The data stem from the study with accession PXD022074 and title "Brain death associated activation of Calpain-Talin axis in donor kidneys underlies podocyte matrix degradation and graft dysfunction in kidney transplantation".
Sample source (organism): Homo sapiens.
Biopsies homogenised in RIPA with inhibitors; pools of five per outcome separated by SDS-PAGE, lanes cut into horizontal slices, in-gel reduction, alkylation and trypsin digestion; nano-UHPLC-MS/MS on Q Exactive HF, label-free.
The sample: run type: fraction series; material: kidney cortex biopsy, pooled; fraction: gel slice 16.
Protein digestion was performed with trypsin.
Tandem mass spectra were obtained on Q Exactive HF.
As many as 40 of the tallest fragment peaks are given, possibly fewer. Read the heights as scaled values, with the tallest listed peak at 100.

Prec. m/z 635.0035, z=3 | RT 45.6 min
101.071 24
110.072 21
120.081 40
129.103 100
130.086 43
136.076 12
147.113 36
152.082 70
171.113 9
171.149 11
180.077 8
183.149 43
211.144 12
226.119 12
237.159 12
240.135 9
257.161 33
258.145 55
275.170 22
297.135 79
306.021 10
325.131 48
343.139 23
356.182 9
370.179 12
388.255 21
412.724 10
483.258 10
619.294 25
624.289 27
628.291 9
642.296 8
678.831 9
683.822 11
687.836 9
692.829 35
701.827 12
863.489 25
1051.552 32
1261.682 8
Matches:
- (+42.01)-HYGNKPIGMGGTFIIQK, good
Mods: acetylation on the N-terminus
Formula: C87H135N23O23S
Calculated monoisotopic mass: 1901.9822 Da
Matched intensity: 81%
Backbone bonds with an ion: 11 of 16
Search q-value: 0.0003
Protein: Ester hydrolase C11orf54 (C11orf54, Q9H0W9)
Order not fixed by the main ion series: G3-K5, G8-M9, G10-T12
Assigned peaks:
* 129.103 = y1-H2O
* 152.082 = a1
* 258.145 = y2-NH3
* 325.131 = b2-H2O
* 183.149 = internal PI-CO
* 130.086 = y1-NH3
* 120.081 = immonium F
* 147.113 = y1
* 692.829 = b13-H2O++
* 257.161 = y2-H2O
* 1051.552 = y10
* 624.289 = b5-H2O
* 863.489 = y8
* 619.294 = b12-H2O++
* 101.071 = immonium Q
* 343.139 = b2
* 275.170 = y2
* 110.072 = immonium H
* 388.255 = y3
* 370.179 = b6++
* 211.144 = internal PI
* 136.076 = immonium Y
* 701.827 = b13++
* 171.113 = internal IG
* 628.291 = b12++
* 1261.682 = y12
* 180.077 = b1
* 642.296 = b5